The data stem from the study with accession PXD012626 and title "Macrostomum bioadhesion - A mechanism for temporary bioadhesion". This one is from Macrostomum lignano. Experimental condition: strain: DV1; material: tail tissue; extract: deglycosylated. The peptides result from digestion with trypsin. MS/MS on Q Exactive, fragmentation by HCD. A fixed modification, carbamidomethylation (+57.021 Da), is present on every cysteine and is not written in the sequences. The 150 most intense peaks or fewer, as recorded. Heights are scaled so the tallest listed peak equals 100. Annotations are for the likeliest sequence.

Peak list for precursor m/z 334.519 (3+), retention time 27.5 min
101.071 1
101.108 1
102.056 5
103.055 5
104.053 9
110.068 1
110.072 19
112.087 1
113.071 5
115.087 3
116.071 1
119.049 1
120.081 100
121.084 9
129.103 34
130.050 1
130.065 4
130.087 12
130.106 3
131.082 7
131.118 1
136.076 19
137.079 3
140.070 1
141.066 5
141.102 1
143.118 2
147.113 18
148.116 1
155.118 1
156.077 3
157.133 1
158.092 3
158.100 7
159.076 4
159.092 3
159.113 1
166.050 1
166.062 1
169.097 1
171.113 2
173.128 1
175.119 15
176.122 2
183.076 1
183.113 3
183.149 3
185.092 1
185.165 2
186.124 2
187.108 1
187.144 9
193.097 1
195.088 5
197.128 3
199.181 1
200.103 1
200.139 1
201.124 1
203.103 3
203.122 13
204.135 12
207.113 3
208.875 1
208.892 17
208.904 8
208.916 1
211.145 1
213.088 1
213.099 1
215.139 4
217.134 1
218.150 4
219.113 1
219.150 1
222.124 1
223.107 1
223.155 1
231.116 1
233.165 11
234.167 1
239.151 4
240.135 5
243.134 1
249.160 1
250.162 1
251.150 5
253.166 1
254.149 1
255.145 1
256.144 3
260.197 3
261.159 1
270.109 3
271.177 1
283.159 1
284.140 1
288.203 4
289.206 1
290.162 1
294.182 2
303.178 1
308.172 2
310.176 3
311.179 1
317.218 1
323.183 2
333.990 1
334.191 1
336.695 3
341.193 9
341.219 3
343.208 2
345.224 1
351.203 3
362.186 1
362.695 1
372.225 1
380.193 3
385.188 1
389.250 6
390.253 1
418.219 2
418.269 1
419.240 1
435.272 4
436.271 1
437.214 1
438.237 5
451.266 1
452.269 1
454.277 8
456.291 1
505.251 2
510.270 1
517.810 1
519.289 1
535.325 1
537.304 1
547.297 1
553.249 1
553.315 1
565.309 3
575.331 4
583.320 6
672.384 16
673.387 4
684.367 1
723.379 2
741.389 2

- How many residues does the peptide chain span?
  Length: 9 residues.

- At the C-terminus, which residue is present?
  Lysine [K].

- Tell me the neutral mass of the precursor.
  Applying (m/z − 1.00728) × 3 yields 1000.535 Da.

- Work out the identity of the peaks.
  y(1) +K = 147.113 | y(2) +G = 204.135 | y(3) +H = 341.193 | y(4) +L = 454.277 | y(5) +E = 583.320 | y(6) +T = 684.367 | y(7) +G = 741.389 | b(2) +FL = 261.159 | y(1)-H2O = 129.103 | y(1)-NH3 = 130.087 | y(2)-H2O = 186.124 | y(2)-NH3 = 187.108 | y(3)-H2O = 323.183 | y(5)-H2O = 565.309 | y(5)-H2O++ = 283.159 | y(7)-H2O = 723.379 | a(2) = 233.165 | internal-LHG = 308.172 | internal-ELH = 380.193 | internal-ELHG = 437.214 | Imm-K = 101.108 | Imm-E = 102.056 | Imm-H = 110.072 | Imm-F = 120.081 | Imm-F isotope = 121.084 | y(1) isotope = 148.116 | a(2) isotope = 234.167

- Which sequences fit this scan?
  FLGTELHGK 99%

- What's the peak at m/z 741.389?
  Peak m/z 741.389 -> y(7): the last 7 residues (GTELHGK), charge 1+.

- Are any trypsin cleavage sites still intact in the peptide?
  None.

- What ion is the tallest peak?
  That's Imm-F at m/z 120.081, in other words the immonium ion of phenylalanine.